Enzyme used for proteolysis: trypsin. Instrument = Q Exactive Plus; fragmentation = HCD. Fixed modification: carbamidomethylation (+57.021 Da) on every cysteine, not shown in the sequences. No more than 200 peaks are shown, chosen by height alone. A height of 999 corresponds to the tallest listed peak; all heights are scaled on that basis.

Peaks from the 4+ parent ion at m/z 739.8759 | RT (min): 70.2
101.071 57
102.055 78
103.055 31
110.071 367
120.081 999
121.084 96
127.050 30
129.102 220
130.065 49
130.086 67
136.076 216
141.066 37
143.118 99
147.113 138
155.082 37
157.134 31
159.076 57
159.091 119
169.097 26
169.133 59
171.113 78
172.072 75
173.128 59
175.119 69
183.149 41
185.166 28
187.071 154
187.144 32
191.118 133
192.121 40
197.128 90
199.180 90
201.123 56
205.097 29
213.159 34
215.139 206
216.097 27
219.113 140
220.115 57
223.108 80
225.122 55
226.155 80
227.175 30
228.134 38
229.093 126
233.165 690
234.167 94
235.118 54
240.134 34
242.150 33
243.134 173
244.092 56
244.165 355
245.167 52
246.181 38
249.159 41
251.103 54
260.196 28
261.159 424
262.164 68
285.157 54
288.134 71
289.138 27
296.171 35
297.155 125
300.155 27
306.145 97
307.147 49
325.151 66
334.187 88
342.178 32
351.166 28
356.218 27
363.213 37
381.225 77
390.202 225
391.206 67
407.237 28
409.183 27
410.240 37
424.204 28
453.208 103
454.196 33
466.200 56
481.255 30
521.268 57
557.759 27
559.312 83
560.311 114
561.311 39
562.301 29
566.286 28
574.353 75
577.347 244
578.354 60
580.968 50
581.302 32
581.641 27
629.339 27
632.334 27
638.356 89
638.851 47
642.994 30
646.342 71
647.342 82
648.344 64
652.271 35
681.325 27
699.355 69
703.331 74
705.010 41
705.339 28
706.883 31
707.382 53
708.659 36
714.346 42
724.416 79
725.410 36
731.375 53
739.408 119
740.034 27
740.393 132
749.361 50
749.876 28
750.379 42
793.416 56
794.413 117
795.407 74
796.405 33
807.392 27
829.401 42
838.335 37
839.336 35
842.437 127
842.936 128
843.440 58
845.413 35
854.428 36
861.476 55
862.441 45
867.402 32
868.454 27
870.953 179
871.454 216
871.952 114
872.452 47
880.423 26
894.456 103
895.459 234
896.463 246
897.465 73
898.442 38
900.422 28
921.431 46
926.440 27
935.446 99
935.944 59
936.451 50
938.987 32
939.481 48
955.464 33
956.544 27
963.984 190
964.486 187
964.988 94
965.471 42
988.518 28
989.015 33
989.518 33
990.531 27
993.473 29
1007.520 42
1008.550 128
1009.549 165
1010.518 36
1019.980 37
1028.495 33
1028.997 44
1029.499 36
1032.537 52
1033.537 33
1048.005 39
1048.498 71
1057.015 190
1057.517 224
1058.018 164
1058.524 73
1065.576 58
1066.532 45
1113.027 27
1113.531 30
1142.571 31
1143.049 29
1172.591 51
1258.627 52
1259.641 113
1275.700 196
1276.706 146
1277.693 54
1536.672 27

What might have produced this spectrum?
  FLELGNGLGEGEGPSSHPLGFHFPVHPK (confidence 99%)

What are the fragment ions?
m/z 102.06: immonium E
m/z 110.07: immonium H
m/z 120.08: immonium F
m/z 121.08: immonium F isotope
m/z 129.10: y1-H2O+
m/z 130.09: y1-NH3+
m/z 143.12: LG-CO internal
m/z 147.11: y1+
m/z 155.08: GP internal
m/z 159.08: GE-CO internal
m/z 169.13: PV-CO internal
m/z 171.11: LG internal
m/z 172.07: GN internal
m/z 187.07: GE internal
m/z 191.12: y3++
m/z 197.13: PV internal
m/z 205.10: GF internal
m/z 215.14: LE-CO internal
m/z 225.12: LE-H2O internal
m/z 226.16: y2-H2O+
m/z 228.13: GLG internal
m/z 229.09: GNG internal
m/z 233.17: a2+
m/z 234.17: a2+ isotope
m/z 235.12: HP internal
m/z 243.13: LE internal
m/z 244.09: GEG internal
m/z 244.17: y2+
m/z 245.17: y2+ isotope
m/z 261.16: b2+
m/z 262.16: b2+ isotope
m/z 285.16: LGN internal
m/z 300.16: ELG internal
m/z 334.19: PVH internal
m/z 342.18: LGNG internal
m/z 356.22: LEL internal
m/z 363.21: y3-H2O+
m/z 381.23: y3+
m/z 390.20: b3+
m/z 391.21: b3+ isotope
m/z 409.18: PSSH internal
m/z 481.26: HFPV internal
m/z 560.31: b5+
m/z 561.31: b5+ isotope
m/z 577.35: y5+
m/z 578.35: y5+ isotope
m/z 580.97: y16+++
m/z 581.30: y16+++ isotope
m/z 581.64: y16+++ 2nd isotope
m/z 638.36: y11++
m/z 642.99: y18+++
m/z 705.01: y20+++
m/z 705.34: y20+++ isotope
m/z 706.88: y12++
m/z 707.38: y6-NH3+
m/z 714.35: b7-NH3+
m/z 724.42: y6+
m/z 731.38: b7+
m/z 842.44: y15++
m/z 842.94: y15++ isotope
m/z 843.44: y15++ 2nd isotope
m/z 861.48: y7+
m/z 862.44: y16-NH3++
m/z 870.95: y16++
m/z 871.45: y16++ isotope
m/z 871.95: y16++ 2nd isotope
m/z 872.45: y16++ 3rd isotope
m/z 955.46: y18-NH3++
m/z 963.98: y18++
m/z 964.49: y18++ isotope
m/z 964.99: y18++ 2nd isotope
m/z 1008.55: y8+
m/z 1019.98: y19-NH3++
m/z 1028.50: y19++
m/z 1029.00: y19++ isotope
m/z 1029.50: y19++ 2nd isotope
m/z 1048.01: y20-H2O++
m/z 1048.50: b21++
m/z 1057.02: y20++
m/z 1057.52: y20++ isotope
m/z 1058.02: y20++ 2nd isotope
m/z 1058.52: y20++ 3rd isotope
m/z 1065.58: y9+
m/z 1275.70: y11+
m/z 1276.71: y11+ isotope

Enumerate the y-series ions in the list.
y1, y2, y3, y5, y6, y7, y8, y9, y11, y12, y15, y16, y18, y19 and y20.

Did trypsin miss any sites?
No, none.

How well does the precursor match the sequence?
Theoretical m/z = 739.8740, thus error = +2.6 ppm.